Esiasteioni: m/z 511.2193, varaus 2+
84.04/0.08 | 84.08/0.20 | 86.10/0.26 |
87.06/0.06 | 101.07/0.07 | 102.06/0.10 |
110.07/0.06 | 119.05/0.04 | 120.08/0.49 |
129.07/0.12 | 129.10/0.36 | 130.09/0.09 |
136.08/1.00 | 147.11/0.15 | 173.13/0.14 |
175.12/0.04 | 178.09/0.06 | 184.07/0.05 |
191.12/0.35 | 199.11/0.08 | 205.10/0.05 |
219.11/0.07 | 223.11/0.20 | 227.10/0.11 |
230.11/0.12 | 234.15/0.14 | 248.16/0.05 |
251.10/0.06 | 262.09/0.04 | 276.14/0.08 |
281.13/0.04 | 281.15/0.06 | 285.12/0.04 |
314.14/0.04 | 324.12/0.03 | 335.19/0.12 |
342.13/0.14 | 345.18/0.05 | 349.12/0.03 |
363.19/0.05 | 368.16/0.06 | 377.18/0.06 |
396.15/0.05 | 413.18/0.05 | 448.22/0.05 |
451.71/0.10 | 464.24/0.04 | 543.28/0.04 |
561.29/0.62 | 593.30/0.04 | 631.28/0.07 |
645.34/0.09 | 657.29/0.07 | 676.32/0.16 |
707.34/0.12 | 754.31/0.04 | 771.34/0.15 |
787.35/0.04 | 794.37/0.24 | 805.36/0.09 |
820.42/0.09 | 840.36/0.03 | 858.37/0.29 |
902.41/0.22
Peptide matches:
1) YSNM(ox)FESK (confident)
PTMs: oxidation on M4; Elemental formula: C44H64N10O16S; Mass error: +1.8 ppm; Matched intensity: 50%
Peak annotations: 84.04 immonium E-H2O, 84.08 immonium K-NH3, 87.06 immonium N, 102.06 immonium E, 120.08 immonium F, 129.10 y1-H2O, 130.09 y1-NH3, 136.08 immonium Y, 147.11 y1, 223.11 a2, 234.15 y2, 251.10 b2, 345.18 y3-H2O, 349.12 int(SNM(ox)), 363.19 y3, 593.30 y5-CH4SO, 657.29 y5, 707.34 y6-CH4SO, 754.31 y6-NH3, 771.34 y6, 794.37 y7-CH4SO, 840.36 y7-H2O, 858.37 y7

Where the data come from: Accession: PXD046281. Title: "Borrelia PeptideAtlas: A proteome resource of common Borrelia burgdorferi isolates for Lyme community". The sample under study is from Borreliella burgdorferi. Experimental condition: run type: fraction series; strain: B31-5A4; extract: total proteome, high pH reversed-phase fractionation; fraction: fraction 7.